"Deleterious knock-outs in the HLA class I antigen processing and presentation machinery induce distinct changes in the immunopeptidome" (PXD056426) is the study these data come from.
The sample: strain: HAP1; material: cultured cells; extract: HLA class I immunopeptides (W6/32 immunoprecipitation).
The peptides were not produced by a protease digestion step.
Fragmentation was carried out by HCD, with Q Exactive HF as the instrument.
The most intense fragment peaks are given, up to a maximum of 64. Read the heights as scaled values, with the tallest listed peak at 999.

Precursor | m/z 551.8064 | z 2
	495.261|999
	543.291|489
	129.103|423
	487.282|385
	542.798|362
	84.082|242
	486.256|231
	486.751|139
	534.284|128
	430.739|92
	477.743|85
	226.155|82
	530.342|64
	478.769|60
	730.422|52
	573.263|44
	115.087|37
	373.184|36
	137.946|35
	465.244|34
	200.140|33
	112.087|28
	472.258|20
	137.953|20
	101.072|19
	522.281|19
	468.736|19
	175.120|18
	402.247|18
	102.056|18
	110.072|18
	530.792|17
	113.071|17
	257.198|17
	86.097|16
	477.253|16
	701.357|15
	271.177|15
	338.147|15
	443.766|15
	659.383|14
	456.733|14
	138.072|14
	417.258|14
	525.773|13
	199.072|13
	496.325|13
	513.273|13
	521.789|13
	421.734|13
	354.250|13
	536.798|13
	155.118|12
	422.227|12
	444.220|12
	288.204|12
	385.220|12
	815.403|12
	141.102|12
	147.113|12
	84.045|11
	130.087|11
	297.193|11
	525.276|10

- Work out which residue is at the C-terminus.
  L/I (leucine or isoleucine).

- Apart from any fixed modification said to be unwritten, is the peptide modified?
  Modifications to report: none.

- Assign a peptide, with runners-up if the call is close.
  ESRAEKNRL - firm

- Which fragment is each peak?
  543.291 [parent-NH3(2+)] | 487.282 [y8(2+)] | 542.798 [parent-H2O(2+)] | 84.082 [immonium K-NH3] | 486.256 [b8(2+)] | 477.743 [b8-NH3(2+)] | 530.342 [y4] | 478.769 [y8-NH3(2+)] | 730.422 [y6] | 573.263 [b5] | 373.184 [b3] | 112.087 [immonium R-NH3] | 402.247 [y3] | 102.056 [a1] | 86.097 [immonium L/I] | 477.253 [b8-H2O(2+)] | 701.357 [b6] | 271.177 [y2-NH3] | 443.766 [y7(2+)] | 659.383 [y5] | 199.072 [b2-H2O] | 444.220 [b4] | 288.204 [y2] | 385.220 [y3-NH3] | 815.403 [b7] | 84.045 [immonium E-H2O]

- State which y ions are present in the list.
  y2, y3, y4, y5, y6, y7 and y8.

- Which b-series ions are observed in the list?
  b3, b4, b5, b6, b7 and b8.

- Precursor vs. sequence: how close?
  The calculated m/z comes out at 551.8018, for an error of +8.3 ppm.